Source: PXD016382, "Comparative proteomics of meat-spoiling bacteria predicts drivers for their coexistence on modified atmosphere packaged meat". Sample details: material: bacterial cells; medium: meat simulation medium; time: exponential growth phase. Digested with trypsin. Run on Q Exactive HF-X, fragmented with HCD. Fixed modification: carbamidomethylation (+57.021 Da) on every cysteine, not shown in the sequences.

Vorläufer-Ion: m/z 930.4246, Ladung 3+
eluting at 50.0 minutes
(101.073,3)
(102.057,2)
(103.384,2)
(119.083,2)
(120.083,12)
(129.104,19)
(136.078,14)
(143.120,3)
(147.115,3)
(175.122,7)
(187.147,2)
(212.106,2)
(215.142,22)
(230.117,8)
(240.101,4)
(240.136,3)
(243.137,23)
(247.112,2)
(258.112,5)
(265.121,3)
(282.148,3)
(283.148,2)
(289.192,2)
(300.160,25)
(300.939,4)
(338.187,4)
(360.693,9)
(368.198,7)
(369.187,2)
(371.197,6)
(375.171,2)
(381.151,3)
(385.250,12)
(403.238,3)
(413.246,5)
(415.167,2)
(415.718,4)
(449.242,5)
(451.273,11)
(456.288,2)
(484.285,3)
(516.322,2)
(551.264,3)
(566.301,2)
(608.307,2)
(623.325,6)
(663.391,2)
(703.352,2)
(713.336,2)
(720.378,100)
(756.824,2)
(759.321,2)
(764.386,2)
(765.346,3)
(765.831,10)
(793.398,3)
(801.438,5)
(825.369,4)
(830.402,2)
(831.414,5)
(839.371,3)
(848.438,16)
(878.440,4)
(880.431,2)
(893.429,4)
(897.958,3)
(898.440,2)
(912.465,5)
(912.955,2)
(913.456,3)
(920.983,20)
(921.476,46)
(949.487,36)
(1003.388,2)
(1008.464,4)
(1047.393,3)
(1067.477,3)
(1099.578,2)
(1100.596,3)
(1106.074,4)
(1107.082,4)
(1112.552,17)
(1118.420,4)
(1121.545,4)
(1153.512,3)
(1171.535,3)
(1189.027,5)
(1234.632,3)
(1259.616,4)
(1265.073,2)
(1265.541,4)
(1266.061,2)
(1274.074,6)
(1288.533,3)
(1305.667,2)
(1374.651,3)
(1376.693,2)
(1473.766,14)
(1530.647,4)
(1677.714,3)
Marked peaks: 101.073 (Q immonium), 102.057 (E immonium), 120.083 (F immonium), 136.078 (Y immonium), 175.122 (y_1), 212.106 (internal TQ-H2O), 215.142 (a_2), 230.117 (internal TQ), 240.101 (internal QE-H2O), 243.137 (b_2), 247.112 (internal YT-H2O), 258.112 (internal QE), 265.121 (internal YT), 282.148 (b_3-H2O), 300.160 (b_3), 338.187 (y_2), 360.693 (y_6^2), 371.197 (internal EGIA), 385.250 (a_4), 413.246 (b_4), 415.718 (y_7-H2O^2), 451.273 (y_3), 456.288 (a_5), 484.285 (b_5), 566.301 (y_4), 623.325 (y_5), 703.352 (y_6-NH3), 720.378 (y_6), 756.824 (b_14-H2O^2), 765.831 (b_14^2), 793.398 (b_8), 831.414 (y_7-NH3), 839.371 (b_15^2), 848.438 (y_7), 880.431 (b_9), 949.487 (y_8), 1067.477 (y_17^2), 1112.552 (y_9), 1153.512 (y_19^2), 1189.027 (y_20^2), 1259.616 (y_10), 1265.073 (y_22-H2O^2), 1274.074 (y_22^2), 1374.651 (y_11), 1530.647 (b_14), 1677.714 (b_15)
Candidate sequences:
1. IEGIAGN[Deamidated]HSYQEDDFYTQPGDLYR, 95%
Modified residues: deamidation on N7
Calculated monoisotopic mass: 2788.2253 Da
Precursor mass error: +9.6 ppm
Explained intensity: 63%
Bond coverage: 18 of 23
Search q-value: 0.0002
From protein: Catalase (CNY62_08545, A0A1D2LC32)
Species: Brochothrix thermosphacta
Measured neutral mass: 2788.252 Da
Stretches of unproven order: I1-E2, G6-N7, Y10-D13